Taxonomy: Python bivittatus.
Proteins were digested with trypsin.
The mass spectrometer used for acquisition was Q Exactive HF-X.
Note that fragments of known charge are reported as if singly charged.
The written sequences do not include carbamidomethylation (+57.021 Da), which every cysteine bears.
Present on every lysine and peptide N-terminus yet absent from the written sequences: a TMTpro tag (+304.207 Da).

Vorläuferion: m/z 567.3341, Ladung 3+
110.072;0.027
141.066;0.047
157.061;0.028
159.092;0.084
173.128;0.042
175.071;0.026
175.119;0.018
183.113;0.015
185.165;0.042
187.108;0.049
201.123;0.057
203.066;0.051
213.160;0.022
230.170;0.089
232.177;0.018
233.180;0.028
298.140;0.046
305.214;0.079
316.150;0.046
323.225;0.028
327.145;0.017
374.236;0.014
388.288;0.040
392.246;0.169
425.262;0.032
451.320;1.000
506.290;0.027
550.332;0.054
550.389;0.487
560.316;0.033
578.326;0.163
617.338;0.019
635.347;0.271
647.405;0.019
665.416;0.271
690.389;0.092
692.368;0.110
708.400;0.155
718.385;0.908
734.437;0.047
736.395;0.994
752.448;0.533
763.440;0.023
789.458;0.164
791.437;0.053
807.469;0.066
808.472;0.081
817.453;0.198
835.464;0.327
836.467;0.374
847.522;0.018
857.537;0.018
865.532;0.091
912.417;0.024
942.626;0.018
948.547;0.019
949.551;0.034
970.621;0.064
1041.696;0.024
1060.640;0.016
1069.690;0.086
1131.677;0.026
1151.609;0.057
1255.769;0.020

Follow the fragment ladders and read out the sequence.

Taking the precursor at m/z 567.3341 with its charge of 3+, we get a neutral mass of 1698.980 Da.

y series from the C-terminal end, starting value H2O + H+ (19.018):
y1 451.320: +432.302 = K(+304.21)
y2 550.389: +99.069 = V
y3 665.416: +115.027 = D
y4 752.448: +87.032 = S
y5 865.532: +113.084 = L/I
Last y -> MH+ (whole peptide): 834.46 = residues left unassigned

The b ladder begins at 1.007 (a proton) and is read from the N-terminus:
b1 392.246: +391.239 = S with the terminal +304.21
b2 578.326: +186.080 = W
b3 635.347: +57.021 = G
b4 736.395: +101.048 = T
b5 835.464: +99.069 = V
b6 948.547: +113.083 = L/I

We match the spectrum to SWGTVISDVK, calculated mass 1698.980 Da. The ladders do not distinguish L from I.

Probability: 99%
What each peak is:
imm W 159.09
internal TV-28 173.13
internal SD-28 175.07
internal TV-18 183.11
internal VI-28 185.17
internal TV 201.12
internal SD 203.07
internal VI 213.16
internal ISD-18 298.14
intact tag 305.21
internal ISD 316.15
b1 392.25
y1 451.32
a2 550.33
y2 550.39
b2-18 560.32
b2 578.33
b3-18 617.34
b3 635.35
y3-18 647.41
y3 665.42
a4 708.40
b4-18 718.39
y4-18 734.44
b4 736.40
y4 752.45
a5 807.47
b5-18 817.45
b5 835.46
y5-18 847.52
y5 865.53
b6 948.55